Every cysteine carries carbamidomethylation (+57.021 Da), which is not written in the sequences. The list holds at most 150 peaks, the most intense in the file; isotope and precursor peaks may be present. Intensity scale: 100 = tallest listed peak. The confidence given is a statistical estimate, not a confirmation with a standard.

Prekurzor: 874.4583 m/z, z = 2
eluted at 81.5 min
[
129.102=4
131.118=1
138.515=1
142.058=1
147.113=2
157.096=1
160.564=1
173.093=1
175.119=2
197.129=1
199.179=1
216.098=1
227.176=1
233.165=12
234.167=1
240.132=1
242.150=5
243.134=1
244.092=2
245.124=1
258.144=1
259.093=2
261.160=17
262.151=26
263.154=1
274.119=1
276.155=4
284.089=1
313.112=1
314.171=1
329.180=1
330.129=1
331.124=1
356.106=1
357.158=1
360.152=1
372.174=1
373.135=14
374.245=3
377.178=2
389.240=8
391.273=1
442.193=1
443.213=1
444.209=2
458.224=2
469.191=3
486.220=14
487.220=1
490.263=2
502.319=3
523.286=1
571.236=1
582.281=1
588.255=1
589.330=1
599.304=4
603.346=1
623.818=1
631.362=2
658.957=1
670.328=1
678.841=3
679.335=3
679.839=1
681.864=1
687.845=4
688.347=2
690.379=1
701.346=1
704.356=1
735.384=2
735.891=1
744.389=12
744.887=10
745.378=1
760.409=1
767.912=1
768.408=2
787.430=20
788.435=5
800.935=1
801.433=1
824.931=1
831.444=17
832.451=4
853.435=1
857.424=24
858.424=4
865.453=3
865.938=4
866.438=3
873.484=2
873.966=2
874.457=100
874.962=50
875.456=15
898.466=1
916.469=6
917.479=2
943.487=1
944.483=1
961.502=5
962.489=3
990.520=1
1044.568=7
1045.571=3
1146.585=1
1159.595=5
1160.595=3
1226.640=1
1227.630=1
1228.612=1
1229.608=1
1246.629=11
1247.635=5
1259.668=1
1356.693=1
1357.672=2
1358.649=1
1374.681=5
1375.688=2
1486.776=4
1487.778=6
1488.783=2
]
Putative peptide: FIIQSDKEPSLLDSR (0.90)
Mods: none; Elemental formula: C77H126N20O26; Calculated monoisotopic mass: 1746.9152 Da; Precursor mass error: -7.5 ppm; Share of listed intensity explained: 41%; Backbone bonds with an ion: 14 of 14; Source protein: Insulin-degrading enzyme (NEMVEDRAFT_v1g230057, A7SEX7); Position in protein: 789-803; Taxon: Nematostella vectensis; Measured neutral mass: 1746.902 Da
Peak annotations:
* 175.119 = y1
* 199.179 = int II-CO
* 216.098 = int QS
* 227.176 = int II
* 233.165 = a2
* 234.167 = a2 iso1
* 242.150 = int IQ
* 245.124 = y2-NH3
* 258.144 = int KE
* 261.160 = b2
* 262.151 = y2
* 263.154 = y2 iso1
* 313.112 = int QSD-H2O
* 329.180 = int IQS
* 331.124 = int QSD
* 360.152 = y3-NH3
* 374.245 = b3
* 377.178 = y3
* 444.209 = int IQSD
* 490.263 = y4
* 589.330 = b5
* 603.346 = y5
* 623.818 = y11 2+
* 678.841 = y12-H2O 2+
* 679.335 = y12-NH3 2+
* 679.839 = y12-NH3 2+ iso1
* 687.845 = y12 2+
* 688.347 = y12 2+ iso1
* 690.379 = y6
* 704.356 = b6
* 735.384 = b13-NH3 2+
* 735.891 = b13-NH3 2+ iso1
* 744.389 = y13 2+
* 744.887 = y13 2+ iso1
* 787.430 = y7
* 788.435 = y7 iso1
* 800.935 = y14 2+
* 801.433 = y14 2+ iso1
* 865.453 = parent-H2O 2+
* 898.466 = y8-H2O
* 916.469 = y8
* 917.479 = y8 iso1
* 943.487 = b8-H2O
* 944.483 = b8-H2O iso1
* 961.502 = b8
* 1044.568 = y9
* 1045.571 = y9 iso1
* 1159.595 = y10
* 1160.595 = y10 iso1
* 1228.612 = y11-H2O
* 1229.608 = y11-H2O iso1
* 1246.629 = y11
* 1247.635 = y11 iso1
* 1357.672 = y12-NH3
* 1374.681 = y12
* 1375.688 = y12 iso1
* 1486.776 = b13
* 1487.778 = y13
* 1488.783 = y13 iso1

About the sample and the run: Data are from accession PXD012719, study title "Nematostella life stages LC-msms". The sample material stems from Nematostella vectensis. Digest: trypsin. Acquired on Q Exactive with HCD.